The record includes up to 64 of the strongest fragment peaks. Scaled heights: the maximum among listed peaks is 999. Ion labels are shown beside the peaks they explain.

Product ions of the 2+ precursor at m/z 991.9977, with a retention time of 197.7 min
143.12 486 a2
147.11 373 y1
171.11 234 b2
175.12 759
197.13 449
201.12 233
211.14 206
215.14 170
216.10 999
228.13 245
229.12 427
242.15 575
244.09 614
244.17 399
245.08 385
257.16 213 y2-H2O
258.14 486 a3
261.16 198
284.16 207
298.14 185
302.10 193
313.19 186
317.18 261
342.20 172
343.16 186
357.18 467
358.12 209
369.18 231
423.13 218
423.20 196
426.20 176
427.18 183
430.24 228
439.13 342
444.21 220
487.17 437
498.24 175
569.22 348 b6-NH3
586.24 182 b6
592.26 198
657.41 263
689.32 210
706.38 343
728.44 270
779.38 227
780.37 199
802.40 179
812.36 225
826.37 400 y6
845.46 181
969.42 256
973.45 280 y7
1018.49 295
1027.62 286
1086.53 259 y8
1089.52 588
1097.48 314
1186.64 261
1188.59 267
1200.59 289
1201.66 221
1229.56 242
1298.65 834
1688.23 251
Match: GLDDANVVILFC(cam)DYLQK
Probability correct: 90%
Mods: carbamidomethylation on C12
Calculated mass: 1981.9819 Da
Precursor error: -0.5 ppm
Bonds covered: 6 of 16
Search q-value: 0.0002
Measured neutral mass: 1981.981 Da
Residues the ladder does not order: G1-L2, D3-N6, V7-I9, C12-Q16

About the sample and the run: The biological source of the sample is Schistosoma mansoni. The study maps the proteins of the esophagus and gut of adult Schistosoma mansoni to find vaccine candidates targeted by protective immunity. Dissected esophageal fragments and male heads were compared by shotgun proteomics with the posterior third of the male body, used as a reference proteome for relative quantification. Sample conditions: material: male head; time: adult, 45 days after mouse infection; sex: male. Enzymatic digestion was performed using trypsin.